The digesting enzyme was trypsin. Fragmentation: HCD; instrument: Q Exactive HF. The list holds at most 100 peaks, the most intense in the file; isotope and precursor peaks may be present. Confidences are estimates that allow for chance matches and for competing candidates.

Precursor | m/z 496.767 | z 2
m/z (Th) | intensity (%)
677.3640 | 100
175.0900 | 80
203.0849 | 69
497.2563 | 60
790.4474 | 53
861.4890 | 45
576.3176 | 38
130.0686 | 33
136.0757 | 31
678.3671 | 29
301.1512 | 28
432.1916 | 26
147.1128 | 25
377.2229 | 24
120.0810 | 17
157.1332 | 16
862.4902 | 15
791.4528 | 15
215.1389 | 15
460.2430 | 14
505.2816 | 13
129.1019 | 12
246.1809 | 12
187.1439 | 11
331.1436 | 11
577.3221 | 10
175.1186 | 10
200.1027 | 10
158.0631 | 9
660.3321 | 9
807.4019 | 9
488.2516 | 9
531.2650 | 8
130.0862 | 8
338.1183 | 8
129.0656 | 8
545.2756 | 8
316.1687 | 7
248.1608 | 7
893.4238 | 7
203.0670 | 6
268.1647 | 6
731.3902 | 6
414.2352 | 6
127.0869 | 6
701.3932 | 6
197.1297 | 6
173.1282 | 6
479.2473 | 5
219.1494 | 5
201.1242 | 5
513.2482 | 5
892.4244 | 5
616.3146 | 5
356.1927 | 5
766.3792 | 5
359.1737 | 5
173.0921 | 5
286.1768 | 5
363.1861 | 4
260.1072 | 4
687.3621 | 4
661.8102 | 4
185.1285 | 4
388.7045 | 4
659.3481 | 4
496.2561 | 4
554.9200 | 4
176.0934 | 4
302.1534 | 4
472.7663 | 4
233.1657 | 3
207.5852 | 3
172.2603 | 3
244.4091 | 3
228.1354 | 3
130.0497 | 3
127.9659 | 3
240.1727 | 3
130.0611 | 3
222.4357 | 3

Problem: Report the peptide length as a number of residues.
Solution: The peptide has 9 residues.

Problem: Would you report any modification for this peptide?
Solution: No, nothing to report.

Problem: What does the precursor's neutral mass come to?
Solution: Neutral mass: 991.519 Da; formula: (m/z − 1.00728) × 2.

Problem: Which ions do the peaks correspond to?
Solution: 147.1128 y1; 246.1809 y2; 377.2229 y3; 505.2816 y4; 576.3176 y5; 677.3640 y6; 790.4474 y7; 861.4890 y8; 203.0849 b2; 316.1687 b3; 488.2516 b5; 616.3146 b6; 129.1019 y1-H2O; 130.0862 y1-NH3; 659.3481 y6-H2O; 660.3321 y6-NH3; 175.0900 a2; 157.1332 internal-AI-CO; 173.0921 internal-TA; 185.1285 internal-AI; 187.1439 internal-IT-CO; 197.1297 internal-IT-H2O; 200.1027 internal-AQ; 215.1389 internal-IT; 260.1072 internal-QM; 268.1647 internal-AIT-H2O; 286.1768 internal-AIT; 301.1512 internal-TAQ; 331.1436 internal-AQM; 359.1737 internal-QMV; 414.2352 internal-ITAQ; 432.1916 internal-TAQM; 176.0934 a2 isotope; 302.1534 internal-TAQ isotope; 577.3221 y5 isotope; 678.3671 y6 isotope; 791.4528 y7 isotope; 862.4902 y8 isotope

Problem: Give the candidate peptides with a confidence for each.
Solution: MAITAQMVK
How sure: very high
Also possible: nothing close

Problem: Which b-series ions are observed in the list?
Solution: b2, b3, b5 and b6.

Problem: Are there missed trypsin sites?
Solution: None were missed.

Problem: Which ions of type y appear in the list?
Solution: y1, y2, y3, y4, y5, y6, y7 and y8.